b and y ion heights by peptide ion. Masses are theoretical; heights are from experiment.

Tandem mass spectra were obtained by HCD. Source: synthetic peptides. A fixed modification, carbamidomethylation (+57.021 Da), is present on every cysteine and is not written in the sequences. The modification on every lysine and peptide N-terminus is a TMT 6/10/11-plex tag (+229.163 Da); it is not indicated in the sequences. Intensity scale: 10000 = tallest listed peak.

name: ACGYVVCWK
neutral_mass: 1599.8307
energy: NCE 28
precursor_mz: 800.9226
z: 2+
m_z: [301.207, 376.276, 461.238, 518.259, 562.355, 650.823, 681.323, 722.386, 780.391, 821.454, 879.460, 920.523, 1039.490, 1083.586, 1140.607, 1225.570, 1300.638]
I: [8901, 9302, 3999, 2700, 5298, 300, 6401, 10000, 9102, 7402, 6201, 3101, 2700, 700, 2000, 900, 2500]
label: ["b_1", "y_1", "b_2", "b_3", "y_2", "y_8^2", "b_4", "y_3", "b_5", "y_4", "b_6", "y_5", "b_7", "y_6", "y_7", "b_8", "y_8"]

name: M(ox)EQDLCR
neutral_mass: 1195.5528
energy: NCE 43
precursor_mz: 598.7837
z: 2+
m_z: [175.119, 335.150, 377.206, 448.234, 506.248, 563.261, 634.307, 691.319, 749.334, 820.362, 862.418]
I: [5200, 900, 300, 10000, 200, 700, 200, 1899, 1300, 2000, 200]
label: ["y_1", "y_2", "b_1", "y_3", "b_2", "y_4", "b_3", "y_5", "b_4", "y_6", "b_5"]

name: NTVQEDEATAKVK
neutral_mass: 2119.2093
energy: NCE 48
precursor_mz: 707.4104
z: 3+
m_z: [344.213, 376.276, 416.805, 445.261, 452.323, 475.344, 502.847, 538.366, 544.329, 602.887, 672.388, 801.430, 832.602, 903.639, 916.457, 1004.687, 1045.500, 1075.724, 1116.537, 1217.585, 1288.622]
I: [10000, 6699, 300, 8301, 400, 3101, 300, 400, 3899, 300, 2100, 800, 400, 500, 1899, 300, 700, 100, 300, 200, 100]
label: ["b_1", "y_1", "y_3^2", "b_2", "y_4^2", "y_2", "y_5^2", "y_6^2", "b_3", "y_7^2", "b_4", "b_5", "y_3", "y_4", "b_6", "y_5", "b_7", "y_6", "b_8", "b_9", "b_10"]

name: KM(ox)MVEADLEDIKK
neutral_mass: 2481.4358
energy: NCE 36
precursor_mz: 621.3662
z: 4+
m_z: [294.218, 367.270, 367.735, 376.276, 423.812, 433.256, 481.326, 482.790, 545.847, 547.311, 582.830, 602.389, 640.343, 659.903, 695.421, 696.885, 703.063, 733.534, 759.943, 761.406, 809.477, 818.920, 874.997, 961.645, 1054.091, 1090.687]
I: [909, 454, 454, 1970, 10000, 909, 1818, 606, 909, 909, 303, 4243, 2424, 1212, 1666, 454, 303, 303, 1818, 454, 1212, 1364, 606, 303, 1364, 152]
label: ["b_1^2", "y_2^2", "b_2^2", "y_1", "y_3^2", "b_3^2", "y_4^2", "b_4^2", "y_5^2", "b_5^2", "b_6^2", "y_6^2", "b_7^2", "y_7^2", "y_8^2", "b_8^2", "b_12^3", "y_2", "y_9^2", "b_9^2", "y_10^2", "b_10^2", "y_11^2", "y_4", "b_12^2", "y_5"]

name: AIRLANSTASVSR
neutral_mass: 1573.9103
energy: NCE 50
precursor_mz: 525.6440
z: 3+
m_z: [175.119, 262.151, 285.700, 301.207, 342.242, 361.219, 377.760, 414.291, 434.782, 448.251, 478.298, 519.289, 528.822, 564.340, 570.393, 607.856, 620.336, 707.368, 754.514, 821.411, 868.557, 892.448, 955.589, 1005.532, 1056.636]
I: [10000, 1923, 2435, 9487, 385, 1025, 641, 5640, 1410, 2949, 1410, 3333, 2307, 897, 385, 256, 1410, 1410, 256, 1410, 256, 1794, 256, 1154, 385]
label: ["y_1", "y_2", "b_3^2", "b_1", "b_4^2", "y_3", "b_5^2", "b_2", "b_6^2", "y_4", "b_7^2", "y_5", "b_8^2", "b_9^2", "b_3", "b_10^2", "y_6", "y_7", "b_5", "y_8", "b_6", "y_9", "b_7", "y_10", "b_8"]

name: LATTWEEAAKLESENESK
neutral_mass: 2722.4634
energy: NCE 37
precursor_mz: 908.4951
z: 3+
m_z: [343.254, 376.276, 414.291, 463.308, 515.339, 592.350, 616.387, 706.393, 761.430, 780.445, 796.948, 802.466, 832.467, 835.436, 836.987, 896.988, 901.509, 922.468, 931.509, 945.025, 961.510, 1009.546, 1051.510, 1054.549, 1060.551, 1066.567, 1105.073, 1131.089, 1131.588, 1155.597, 1164.595, 1174.605, 1191.115, 1202.625, 1521.852]
I: [10000, 8198, 7798, 6499, 4900, 2300, 5400, 4299, 2100, 6001, 1700, 2700, 3501, 2100, 2400, 2000, 3799, 7598, 4700, 900, 2000, 1801, 5098, 2500, 3999, 1400, 2300, 1600, 4600, 2500, 5698, 1100, 3999, 2400, 600]
label: ["b_1", "y_1", "b_2", "y_2", "b_3", "y_3", "b_4", "y_4", "y_9^2", "b_10^2", "y_10^2", "b_5", "y_11^2", "y_5", "b_11^2", "y_12^2", "b_12^2", "y_6", "b_6", "b_13^2", "y_13^2", "b_14^2", "y_7", "y_14^2", "b_7", "b_15^2", "y_15^2", "b_16^2", "b_8", "y_16^2", "y_8", "b_17^2", "y_17^2", "b_9", "y_9"]

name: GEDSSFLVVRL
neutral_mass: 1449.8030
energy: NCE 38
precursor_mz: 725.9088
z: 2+
m_z: [132.102, 287.192, 288.203, 387.271, 416.234, 486.340, 531.261, 599.424, 618.293, 660.361, 705.325, 746.492, 833.524, 852.394, 920.556, 965.478, 1035.583, 1064.546, 1163.615, 1164.626]
I: [200, 1700, 1700, 1200, 2600, 1000, 10000, 600, 1100, 3999, 4399, 600, 500, 7598, 5098, 5898, 1000, 2700, 1000, 900]
label: ["y_1", "b_1", "y_2", "y_3", "b_2", "y_4", "b_3", "y_5", "b_4", "b_10^2", "b_5", "y_6", "y_7", "b_6", "y_8", "b_7", "y_9", "b_8", "b_9", "y_10"]

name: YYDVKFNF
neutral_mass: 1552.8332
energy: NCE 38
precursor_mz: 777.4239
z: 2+
m_z: [393.234, 427.198, 556.297, 564.329, 637.863, 671.324, 694.884, 770.392, 784.456, 883.524, 998.551, 1161.614]
I: [4600, 200, 1400, 3101, 2200, 10000, 2800, 2900, 1899, 3899, 1300, 2100]
label: ["b_1", "y_3", "b_2", "b_5^2", "b_6^2", "b_3", "b_7^2", "b_4", "y_4", "y_5", "y_6", "y_7"]

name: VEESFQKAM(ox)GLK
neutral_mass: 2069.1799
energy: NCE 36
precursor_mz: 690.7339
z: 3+
m_z: [329.239, 376.276, 458.281, 489.360, 546.381, 587.324, 653.874, 674.356, 689.393, 764.454, 821.424, 871.482, 949.483]
I: [6665, 10000, 6665, 1666, 8335, 5000, 8335, 3333, 8335, 1666, 3333, 3333, 6665]
label: ["b_1", "y_1", "b_2", "y_2", "y_3", "b_3", "b_7^2", "b_4", "b_8^2", "y_5", "b_5", "y_11^2", "b_6"]

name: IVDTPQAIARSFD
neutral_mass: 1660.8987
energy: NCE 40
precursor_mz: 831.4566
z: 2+
m_z: [134.045, 343.254, 442.323, 524.246, 557.350, 595.283, 647.888, 658.397, 708.367, 764.938, 779.405, 883.509, 954.546, 1004.516, 1067.630, 1105.564, 1220.591, 1319.659]
I: [400, 8701, 5498, 600, 10000, 900, 800, 6401, 700, 600, 900, 2400, 3401, 3999, 600, 7798, 1600, 2400]
label: ["y_1", "b_1", "b_2", "y_4", "b_3", "y_5", "b_10^2", "b_4", "y_6", "b_12^2", "y_7", "b_6", "b_7", "y_9", "b_8", "y_10", "y_11", "y_12"]